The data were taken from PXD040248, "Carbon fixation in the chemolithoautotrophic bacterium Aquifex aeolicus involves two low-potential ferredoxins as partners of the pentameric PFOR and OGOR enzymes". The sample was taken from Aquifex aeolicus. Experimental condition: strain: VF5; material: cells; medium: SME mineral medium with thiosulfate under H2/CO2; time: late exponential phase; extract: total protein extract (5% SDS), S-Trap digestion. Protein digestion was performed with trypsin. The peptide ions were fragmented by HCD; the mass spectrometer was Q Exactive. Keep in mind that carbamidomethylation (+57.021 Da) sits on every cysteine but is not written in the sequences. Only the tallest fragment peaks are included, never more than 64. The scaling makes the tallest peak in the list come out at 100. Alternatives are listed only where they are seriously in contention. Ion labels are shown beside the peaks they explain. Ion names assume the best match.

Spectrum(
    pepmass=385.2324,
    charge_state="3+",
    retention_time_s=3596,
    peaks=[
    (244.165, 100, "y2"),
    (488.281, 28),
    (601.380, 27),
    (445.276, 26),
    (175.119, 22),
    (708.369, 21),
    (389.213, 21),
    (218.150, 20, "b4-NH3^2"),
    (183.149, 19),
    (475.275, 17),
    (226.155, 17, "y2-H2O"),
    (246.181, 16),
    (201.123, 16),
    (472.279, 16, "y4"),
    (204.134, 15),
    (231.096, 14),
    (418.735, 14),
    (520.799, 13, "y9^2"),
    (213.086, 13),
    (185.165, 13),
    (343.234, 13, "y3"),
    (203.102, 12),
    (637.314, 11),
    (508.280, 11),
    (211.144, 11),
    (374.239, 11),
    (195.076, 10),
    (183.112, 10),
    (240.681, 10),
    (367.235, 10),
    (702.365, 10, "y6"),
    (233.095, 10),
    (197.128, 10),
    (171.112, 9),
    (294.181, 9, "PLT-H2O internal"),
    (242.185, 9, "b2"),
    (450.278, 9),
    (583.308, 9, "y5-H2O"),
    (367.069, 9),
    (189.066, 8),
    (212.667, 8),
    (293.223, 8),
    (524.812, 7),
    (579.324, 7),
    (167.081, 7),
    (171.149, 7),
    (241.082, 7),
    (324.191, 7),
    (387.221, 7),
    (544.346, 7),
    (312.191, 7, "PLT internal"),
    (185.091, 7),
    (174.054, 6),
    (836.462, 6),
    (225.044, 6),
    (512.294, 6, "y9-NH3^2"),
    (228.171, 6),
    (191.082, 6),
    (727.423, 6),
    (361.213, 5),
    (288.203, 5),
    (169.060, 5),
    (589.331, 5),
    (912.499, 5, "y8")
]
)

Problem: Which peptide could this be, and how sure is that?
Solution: LKPLTEEVPK (confidence 0.99)

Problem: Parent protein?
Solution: Bifunctional IPC transferase and DIPP synthase (spsI, O67379), residues 16 to 25.

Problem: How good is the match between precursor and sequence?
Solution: The m/z calculates to 385.2324, so the error is 0.0 ppm.

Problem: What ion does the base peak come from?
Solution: The ion at m/z 244.165 is y2, corresponding to the last 2 residues (PK), charge 1+.

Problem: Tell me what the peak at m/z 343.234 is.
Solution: m/z 343.234 is labelled y3, which refers to the last 3 residues (VPK), charge 1+.